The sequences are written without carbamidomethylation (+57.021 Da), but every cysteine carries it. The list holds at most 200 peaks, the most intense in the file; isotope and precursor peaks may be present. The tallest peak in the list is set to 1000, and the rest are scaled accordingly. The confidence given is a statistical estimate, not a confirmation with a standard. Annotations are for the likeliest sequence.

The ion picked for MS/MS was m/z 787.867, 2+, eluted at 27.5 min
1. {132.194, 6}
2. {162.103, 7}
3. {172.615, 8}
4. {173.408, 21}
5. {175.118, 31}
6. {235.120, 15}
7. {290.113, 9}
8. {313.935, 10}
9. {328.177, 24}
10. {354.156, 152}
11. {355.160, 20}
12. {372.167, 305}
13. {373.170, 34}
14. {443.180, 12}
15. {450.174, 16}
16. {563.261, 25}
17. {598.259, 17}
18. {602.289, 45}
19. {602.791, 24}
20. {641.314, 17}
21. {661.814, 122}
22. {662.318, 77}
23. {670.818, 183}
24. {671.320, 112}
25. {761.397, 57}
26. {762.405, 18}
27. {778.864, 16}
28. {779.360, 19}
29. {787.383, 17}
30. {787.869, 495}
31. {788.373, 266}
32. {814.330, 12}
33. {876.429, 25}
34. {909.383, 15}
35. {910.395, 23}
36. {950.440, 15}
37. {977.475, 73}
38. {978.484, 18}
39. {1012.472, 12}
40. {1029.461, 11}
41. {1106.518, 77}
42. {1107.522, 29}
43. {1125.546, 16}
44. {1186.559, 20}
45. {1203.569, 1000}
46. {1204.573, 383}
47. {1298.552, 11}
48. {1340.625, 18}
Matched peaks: 175.12 y1+, 450.17 y3+, 563.26 y4+, 761.40 y6+, 876.43 y7+, 977.48 y8+, 1106.52 y9+, 1203.57 y10+, 602.29 y10++, 1340.63 y11+, 670.82 y11++, 372.17 b3+, 598.26 b5+, 814.33 b7+, 1012.47 b9+, 1125.55 b10+, 1186.56 y10-NH3+, 661.81 y11-H2O++, 354.16 b3-H2O+, 778.86 precursor-H2O++, 779.36 precursor-NH3++, 787.87 precursor++, 235.12 int. HP, 443.18 int. PETD, 641.31 int. PETDVV, 355.16 b3-H2O+ M+1, 373.17 b3+ M+1, 602.79 y10++ M+1, 662.32 y11-H2O++ M+1, 671.32 y11++ M+1, 762.41 y6+ M+1, 788.37 precursor++ M+1, 978.48 y8+ M+1, 1107.52 y9+ M+1, 1204.57 y10+ M+1
What it could be:
1) SFHPETDVVICDR | 99%
Calculated monoisotopic mass: 1573.7195 Da; Bonds covered: 9 of 12; Precursor neutral mass: 1573.719 Da; Residues whose order the peaks leave open: S1-F2, C11-D12

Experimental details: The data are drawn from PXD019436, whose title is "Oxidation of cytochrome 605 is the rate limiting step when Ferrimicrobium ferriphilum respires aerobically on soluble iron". Organism: Ferrimicrobium acidiphilum DSM 19497. Cells lysed in 1% SDS with sonication, reduced with TCEP, alkylated with iodoacetamide, chloroform-methanol precipitated, trypsin digested, SepPak cleaned, basic reverse phase fractionated into 12 fractions; nano C18 LC on Orbitrap Fusion, DDA HCD. Recorded for this sample: strain: DSM 19497; material: cells. The peptides come from proteins digested with trypsin. Which instrument and fragmentation? Orbitrap Fusion and HCD.